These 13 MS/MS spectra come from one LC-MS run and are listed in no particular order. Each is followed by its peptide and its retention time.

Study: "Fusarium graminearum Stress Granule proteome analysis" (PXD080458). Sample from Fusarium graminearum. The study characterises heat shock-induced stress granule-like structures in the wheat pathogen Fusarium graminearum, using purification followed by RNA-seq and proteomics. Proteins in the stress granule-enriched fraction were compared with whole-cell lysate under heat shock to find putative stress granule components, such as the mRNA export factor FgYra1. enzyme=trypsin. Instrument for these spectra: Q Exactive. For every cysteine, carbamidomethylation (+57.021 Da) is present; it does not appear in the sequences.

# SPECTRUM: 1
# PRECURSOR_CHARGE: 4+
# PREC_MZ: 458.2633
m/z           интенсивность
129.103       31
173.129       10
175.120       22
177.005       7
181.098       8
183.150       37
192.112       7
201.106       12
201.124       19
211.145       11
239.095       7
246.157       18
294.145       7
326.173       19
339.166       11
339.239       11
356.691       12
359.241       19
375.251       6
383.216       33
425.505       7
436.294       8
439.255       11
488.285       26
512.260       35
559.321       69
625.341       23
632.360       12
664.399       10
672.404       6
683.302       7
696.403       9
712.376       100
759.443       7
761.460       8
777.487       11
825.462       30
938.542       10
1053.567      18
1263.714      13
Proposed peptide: MPPLKPIDLLSLEHAR
Posterior probability: 99%
Ions assigned: int(LS-CO) 173.129, y1 175.120, int(PL-CO) 183.150, y3^2+ 192.112, a2 201.106, int(LS) 201.124, int(PL) 211.145, y2 246.157, int(PID) 326.173, int(PLK) 339.239, y6^2+ 356.691, y3 383.216, y15^4+ 425.505, int(PPLK) 436.294, int(PIDL) 439.255, y4 512.260, y5 625.341, y11^2+ 632.360, y12^2+ 696.403, y6 712.376, y7 825.462, y8 938.542, y9 1053.567, y11 1263.714
Retention time: 53.6 min

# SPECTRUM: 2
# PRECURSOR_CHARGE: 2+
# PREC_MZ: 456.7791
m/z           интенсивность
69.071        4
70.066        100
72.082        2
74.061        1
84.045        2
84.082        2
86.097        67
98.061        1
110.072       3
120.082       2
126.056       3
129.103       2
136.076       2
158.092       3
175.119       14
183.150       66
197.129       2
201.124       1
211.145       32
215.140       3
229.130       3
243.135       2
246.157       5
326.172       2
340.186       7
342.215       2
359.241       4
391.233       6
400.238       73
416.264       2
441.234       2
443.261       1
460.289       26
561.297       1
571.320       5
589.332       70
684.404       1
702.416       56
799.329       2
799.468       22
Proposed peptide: IPLETLAR
Posterior probability: 99%
Ions assigned: imm(P) 70.066, imm(T) 74.061, imm(E-H2O) 84.045, imm(L/I) 86.097, y1-NH3 158.092, y1 175.119, a2 183.150, int(TL-H2O) 197.129, b2 211.145, int(TL) 215.140, y2-NH3 229.130, int(LE) 243.135, y2 246.157, int(PLE) 340.186, y3-NH3 342.215, y3 359.241, y7-H2O^2+ 391.233, y7^2+ 400.238, int(PLET) 441.234, y4-NH3 443.261, y4 460.289, y5-H2O 571.320, y5 589.332, y6-H2O 684.404, y6 702.416, y7 799.468
Retention time: 36.8 min

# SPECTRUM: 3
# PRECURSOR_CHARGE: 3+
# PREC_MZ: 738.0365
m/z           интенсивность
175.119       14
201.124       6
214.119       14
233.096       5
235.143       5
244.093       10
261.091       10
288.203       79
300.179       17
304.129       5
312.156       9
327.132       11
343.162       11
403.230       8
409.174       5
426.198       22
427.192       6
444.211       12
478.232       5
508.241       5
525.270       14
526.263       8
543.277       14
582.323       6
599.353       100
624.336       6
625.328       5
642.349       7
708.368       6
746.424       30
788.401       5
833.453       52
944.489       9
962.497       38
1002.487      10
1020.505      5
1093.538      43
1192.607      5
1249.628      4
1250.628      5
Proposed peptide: VNETVVYGTGVMESFPVDLR
Posterior probability: 99%
Ions assigned: y1 175.119, int(TV) 201.124, b2 214.119, int(ME-CO) 233.096, int(NE) 244.093, int(ME) 261.091, y2 288.203, y5^2+ 300.179, int(PVD) 312.156, b3 343.162, y3 403.230, b4-H2O 426.198, b4 444.211, b5-H2O 525.270, b5 543.277, y5-NH3 582.323, y5 599.353, b6-H2O 624.336, b6 642.349, y6 746.424, y7 833.453, y8-H2O 944.489, y8 962.497, b10-H2O 1002.487, b10 1020.505, y9 1093.538, y10 1192.607, y11 1249.628, y11 M+1 1250.628
Retention time: 59.0 min

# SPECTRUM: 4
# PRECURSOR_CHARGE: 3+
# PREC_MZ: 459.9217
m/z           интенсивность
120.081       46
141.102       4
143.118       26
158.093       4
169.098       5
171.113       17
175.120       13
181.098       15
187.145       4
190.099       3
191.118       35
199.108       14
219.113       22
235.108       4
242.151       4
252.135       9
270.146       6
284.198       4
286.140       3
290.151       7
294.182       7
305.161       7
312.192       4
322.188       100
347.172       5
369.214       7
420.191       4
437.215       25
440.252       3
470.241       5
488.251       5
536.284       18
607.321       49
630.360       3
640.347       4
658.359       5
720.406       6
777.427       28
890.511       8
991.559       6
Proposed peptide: AFAPTIGIAVDFR
Posterior probability: 99%
Ions assigned: imm(F) 120.081, int(AP-CO) 141.102, int(IG-CO) 143.118, y1-NH3 158.093, int(AP) 169.098, int(IG) 171.113, y1 175.120, int(PT-H2O) 181.098, a2 191.118, int(PT) 199.108, b2 219.113, int(GIA) 242.151, int(APT-H2O) 252.135, int(APT) 270.146, int(IGI) 284.198, int(AVD) 286.140, b3 290.151, int(PTI-H2O) 294.182, y2-NH3 305.161, int(PTI) 312.192, y2 322.188, int(PTIG) 369.214, y3-NH3 420.191, y3 437.215, b5-H2O 470.241, b5 488.251, y4 536.284, y5 607.321, a7 630.360, b7-H2O 640.347, b7 658.359, y6 720.406, y7 777.427, y8 890.511, y9 991.559
Retention time: 57.2 min

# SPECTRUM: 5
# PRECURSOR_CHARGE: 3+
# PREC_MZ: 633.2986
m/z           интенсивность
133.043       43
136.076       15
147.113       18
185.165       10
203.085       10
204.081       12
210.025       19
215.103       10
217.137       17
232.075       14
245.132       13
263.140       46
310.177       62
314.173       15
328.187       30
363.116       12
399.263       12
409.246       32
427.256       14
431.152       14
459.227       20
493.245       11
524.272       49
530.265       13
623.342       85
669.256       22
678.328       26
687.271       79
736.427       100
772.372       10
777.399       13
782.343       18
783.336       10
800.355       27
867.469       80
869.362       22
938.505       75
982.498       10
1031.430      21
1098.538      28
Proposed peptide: AGQGGSGGDLCAMLVDVYK
Posterior probability: 99%
Ions assigned: imm(C(cam)) 133.043, imm(Y) 136.076, y1 147.113, int(AM) 203.085, int(CA-CO) 204.081, int(VD) 215.103, int(ML-CO) 217.137, int(CA) 232.075, int(ML) 245.132, int(VY) 263.140, y2 310.177, int(VDV) 314.173, int(LVD) 328.187, int(CAM) 363.116, y3 409.246, int(LVDV) 427.256, int(MLVD) 459.227, y4 524.272, y5 623.342, b9-H2O 669.256, b9 687.271, y6 736.427, b10-H2O 782.343, b10-NH3 783.336, b10 800.355, y7 867.469, y8 938.505, b12 1031.430, y9 1098.538
Retention time: 54.5 min

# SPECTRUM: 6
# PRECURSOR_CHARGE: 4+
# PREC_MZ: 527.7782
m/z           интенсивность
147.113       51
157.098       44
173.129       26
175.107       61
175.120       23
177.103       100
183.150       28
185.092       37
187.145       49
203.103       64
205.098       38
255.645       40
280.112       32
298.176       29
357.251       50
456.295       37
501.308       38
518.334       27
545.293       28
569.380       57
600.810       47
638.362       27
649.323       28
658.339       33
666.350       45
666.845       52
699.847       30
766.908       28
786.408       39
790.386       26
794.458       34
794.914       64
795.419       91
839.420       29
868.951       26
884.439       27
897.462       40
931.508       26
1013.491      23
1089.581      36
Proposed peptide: TTIGFGSLNQGTHGVHGSPLK
Posterior probability: 99%
Ions assigned: y1 147.113, int(GV) 157.098, a2 175.107, int(GF-CO) 177.103, b2-H2O 185.092, b2 203.103, int(GF) 205.098, b3-H2O 298.176, y3 357.251, y5 501.308, y11^2+ 545.293, y12-NH3^2+ 600.810, y6 638.362, b13-NH3^2+ 649.323, y13^2+ 666.350, y16-NH3^2+ 786.408, y8 794.458, y16^2+ 794.914, y16^2+ M+1 795.419, y9 931.508, y11 1089.581
Retention time: 36.6 min

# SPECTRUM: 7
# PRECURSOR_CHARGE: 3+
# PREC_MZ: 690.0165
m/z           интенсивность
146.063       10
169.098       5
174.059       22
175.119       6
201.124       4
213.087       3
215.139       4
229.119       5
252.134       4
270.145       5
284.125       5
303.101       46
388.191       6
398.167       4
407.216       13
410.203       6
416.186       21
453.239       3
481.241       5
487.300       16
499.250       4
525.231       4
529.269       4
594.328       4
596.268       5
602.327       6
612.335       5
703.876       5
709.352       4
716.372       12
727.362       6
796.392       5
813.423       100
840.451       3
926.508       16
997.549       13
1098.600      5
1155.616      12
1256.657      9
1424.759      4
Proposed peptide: (+42.01)-MELLDPATGTALPNDAIQR
Posterior probability: 99%
Ions assigned: a1 146.063, int(PA) 169.098, b1 174.059, y1 175.119, int(LD-CO) 201.124, int(DP) 213.087, int(LD) 229.119, int(PAT-H2O) 252.134, int(PAT) 270.145, int(DPA) 284.125, b2 303.101, a3 388.191, int(PNDA) 398.167, y7^2+ 407.216, b3 416.186, y4 487.300, int(PATGTA) 499.250, b4 529.269, y5 602.327, y14-H2O^2+ 703.876, y6 716.372, y7-NH3 796.392, y7 813.423, y8 926.508, y9 997.549, y10 1098.600, y11 1155.616, y12 1256.657, y14 1424.759
Retention time: 63.4 min

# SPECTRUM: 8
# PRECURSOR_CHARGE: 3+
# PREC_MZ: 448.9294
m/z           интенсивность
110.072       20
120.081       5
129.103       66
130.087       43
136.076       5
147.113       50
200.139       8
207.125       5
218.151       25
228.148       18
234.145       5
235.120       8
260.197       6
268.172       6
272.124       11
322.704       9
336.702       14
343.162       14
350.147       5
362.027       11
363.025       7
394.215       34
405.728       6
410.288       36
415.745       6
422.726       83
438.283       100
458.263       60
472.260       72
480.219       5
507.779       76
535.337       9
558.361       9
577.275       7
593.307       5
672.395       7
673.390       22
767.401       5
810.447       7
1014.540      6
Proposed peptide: RAPLPHDGVAIAK
Posterior probability: 99%
Ions assigned: imm(H) 110.072, y1-H2O 129.103, y1-NH3 130.087, y1 147.113, y2-H2O 200.139, int(PH-CO) 207.125, y2 218.151, b2 228.148, int(PH) 235.120, b5^2+ 268.172, int(DGV) 272.124, b6^2+ 336.702, int(DGVA) 343.162, int(PHD) 350.147, b7^2+ 394.215, y8^2+ 405.728, a4 410.288, b8^2+ 422.726, b4 438.283, b9^2+ 472.260, b10^2+ 507.779, b5 535.337, y6 558.361, int(PHDGVA) 577.275, b6 672.395, y7 673.390, y8 810.447
Retention time: 22.8 min

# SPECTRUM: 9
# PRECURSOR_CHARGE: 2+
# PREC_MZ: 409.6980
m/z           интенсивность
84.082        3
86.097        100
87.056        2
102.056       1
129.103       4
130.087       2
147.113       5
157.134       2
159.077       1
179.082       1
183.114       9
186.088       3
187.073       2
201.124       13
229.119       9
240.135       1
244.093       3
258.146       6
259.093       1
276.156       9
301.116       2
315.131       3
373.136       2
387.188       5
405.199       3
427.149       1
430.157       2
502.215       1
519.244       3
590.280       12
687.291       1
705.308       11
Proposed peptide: LDANEEK
Posterior probability: 99%
Ions assigned: imm(K-NH3) 84.082, imm(L/I) 86.097, imm(N) 87.056, imm(E) 102.056, y1-H2O 129.103, y1-NH3 130.087, y1 147.113, int(DA-CO) 159.077, int(AN) 186.088, int(DA) 187.073, a2 201.124, b2 229.119, int(NE) 244.093, y2-H2O 258.146, int(EE) 259.093, y2 276.156, int(DAN) 301.116, int(ANE) 315.131, int(NEE) 373.136, y3-H2O 387.188, y3 405.199, int(DANE) 430.157, y4-NH3 502.215, y4 519.244, y5 590.280, y6-H2O 687.291, y6 705.308
Retention time: 10.4 min

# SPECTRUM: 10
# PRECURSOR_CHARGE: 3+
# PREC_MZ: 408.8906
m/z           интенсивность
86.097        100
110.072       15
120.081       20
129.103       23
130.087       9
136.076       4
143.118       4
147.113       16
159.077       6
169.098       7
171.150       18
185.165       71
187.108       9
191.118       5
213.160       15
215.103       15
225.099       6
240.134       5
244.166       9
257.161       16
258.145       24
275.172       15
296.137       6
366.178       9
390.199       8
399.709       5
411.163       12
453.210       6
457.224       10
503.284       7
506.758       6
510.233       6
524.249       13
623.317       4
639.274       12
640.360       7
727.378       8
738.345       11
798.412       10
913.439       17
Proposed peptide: LVVDASHIDQK
Posterior probability: 99%
Ions assigned: imm(L/I) 86.097, imm(H) 110.072, y1-H2O 129.103, y1-NH3 130.087, y1 147.113, int(AS) 159.077, a2 185.165, int(VD-CO) 187.108, b2 213.160, int(VD) 215.103, int(SH) 225.099, y2-H2O 257.161, y2-NH3 258.145, y2 275.172, int(ASH) 296.137, int(HID) 366.178, y3 390.199, y7^2+ 399.709, int(DASH) 411.163, int(SHID) 453.210, y8^2+ 457.224, y4 503.284, y9^2+ 506.758, y5-NH3 623.317, y6 727.378, y7 798.412, y8 913.439
Retention time: 26.3 min

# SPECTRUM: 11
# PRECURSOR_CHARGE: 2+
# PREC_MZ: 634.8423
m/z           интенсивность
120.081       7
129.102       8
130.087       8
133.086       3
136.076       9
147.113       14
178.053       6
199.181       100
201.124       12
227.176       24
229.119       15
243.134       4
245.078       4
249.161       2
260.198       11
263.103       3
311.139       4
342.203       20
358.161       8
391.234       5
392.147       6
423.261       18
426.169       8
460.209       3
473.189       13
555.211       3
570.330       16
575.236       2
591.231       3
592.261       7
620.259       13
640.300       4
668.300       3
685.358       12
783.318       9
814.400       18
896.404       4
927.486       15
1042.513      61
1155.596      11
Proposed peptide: LLDLEDFYLK
Posterior probability: 99%
Ions assigned: imm(F) 120.081, y1-H2O 129.102, y1-NH3 130.087, imm(Y) 136.076, y1 147.113, a2 199.181, int(LD-CO) 201.124, b2 227.176, int(LD) 229.119, int(LE) 243.134, int(ED) 245.078, y2 260.198, int(DF) 263.103, int(FY) 311.139, b3 342.203, int(DLE) 358.161, int(EDF) 392.147, y3 423.261, int(DFY) 426.169, int(DLED) 473.189, int(EDFY) 555.211, y4 570.330, y5 685.358, y6 814.400, y7 927.486, y8 1042.513, y9 1155.596
Retention time: 61.9 min

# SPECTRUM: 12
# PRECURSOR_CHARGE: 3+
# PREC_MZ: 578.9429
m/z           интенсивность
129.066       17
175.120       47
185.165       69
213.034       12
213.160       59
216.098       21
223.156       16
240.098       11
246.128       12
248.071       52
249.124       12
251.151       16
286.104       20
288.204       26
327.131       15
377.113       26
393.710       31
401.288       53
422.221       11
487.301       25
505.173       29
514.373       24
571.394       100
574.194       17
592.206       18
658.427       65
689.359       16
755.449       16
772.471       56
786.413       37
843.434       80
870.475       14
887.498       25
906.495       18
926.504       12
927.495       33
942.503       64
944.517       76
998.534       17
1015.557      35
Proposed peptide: SCEQSQAGDNSGLLIR
Posterior probability: 99%
Ions assigned: int(AG) 129.066, y1 175.120, int(QS) 216.098, b2 248.071, y2 288.204, b3 377.113, y3 401.288, b4 505.173, y4 514.373, y5 571.394, b5-H2O 574.194, b5 592.206, y6 658.427, y7-NH3 755.449, y7 772.471, y8-NH3 870.475, y8 887.498, y9-H2O 926.504, y9-NH3 927.495, y9 944.517, y10-NH3 998.534, y10 1015.557
Likely also present: VIVGPSDAGLAR, charge 2, m/z 577.83; its peaks: b2 213.160, y5 487.301, y7 689.359, y8 786.413, y9 843.434, y10 942.503
Retention time: 33.2 min

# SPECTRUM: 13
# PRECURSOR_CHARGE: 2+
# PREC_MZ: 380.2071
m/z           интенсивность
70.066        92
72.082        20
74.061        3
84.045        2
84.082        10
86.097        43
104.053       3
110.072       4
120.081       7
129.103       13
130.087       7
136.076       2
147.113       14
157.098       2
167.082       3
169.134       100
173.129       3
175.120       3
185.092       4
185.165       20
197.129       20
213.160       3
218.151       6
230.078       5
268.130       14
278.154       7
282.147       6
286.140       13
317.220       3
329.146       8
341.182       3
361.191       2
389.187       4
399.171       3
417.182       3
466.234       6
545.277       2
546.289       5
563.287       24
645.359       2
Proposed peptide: VPPAM(+15.99)TK
Posterior probability: 90%
Ions assigned: imm(P) 70.066, imm(V) 72.082, imm(T) 74.061, imm(K-NH3) 84.082, imm(M) 104.053, y1-H2O 129.103, y1-NH3 130.087, y1 147.113, a2 169.134, b2 197.129, y5^2+ 282.147, int(PAM(+15.99)T) 417.182, y4 466.234, y5-H2O 545.277, y5 563.287
Retention time: 16.0 min